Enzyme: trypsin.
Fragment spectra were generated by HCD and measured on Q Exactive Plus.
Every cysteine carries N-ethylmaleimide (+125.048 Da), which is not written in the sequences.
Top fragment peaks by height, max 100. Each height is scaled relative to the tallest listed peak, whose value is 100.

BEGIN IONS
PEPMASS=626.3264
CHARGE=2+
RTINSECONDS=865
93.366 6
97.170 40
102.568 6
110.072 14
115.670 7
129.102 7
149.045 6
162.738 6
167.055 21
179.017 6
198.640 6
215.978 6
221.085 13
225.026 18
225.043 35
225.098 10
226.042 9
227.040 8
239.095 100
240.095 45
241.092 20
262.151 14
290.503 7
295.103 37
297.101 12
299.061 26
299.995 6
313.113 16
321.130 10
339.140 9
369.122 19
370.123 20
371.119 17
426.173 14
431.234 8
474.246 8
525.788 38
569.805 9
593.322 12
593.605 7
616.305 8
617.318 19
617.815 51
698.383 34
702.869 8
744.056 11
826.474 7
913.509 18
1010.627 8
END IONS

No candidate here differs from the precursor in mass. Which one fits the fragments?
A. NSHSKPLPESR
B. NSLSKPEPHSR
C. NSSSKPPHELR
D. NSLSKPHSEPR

A - NSHSKPLPESR. The counts of b and y ions that match are 8 for A, 2 for B, 1 for C and 1 for D.

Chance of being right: 0.99
Peak identities: p-NH3++ = 617.82; y9++ = 525.79; y6+ = 698.38; p-H2O++ = 617.32; y8+ = 913.51; b4+ = 426.17; Imm-H = 110.07; y2+ = 262.15; b3-H2O+ = 321.13; b3+ = 339.14; b8++ = 431.23; y7+ = 826.47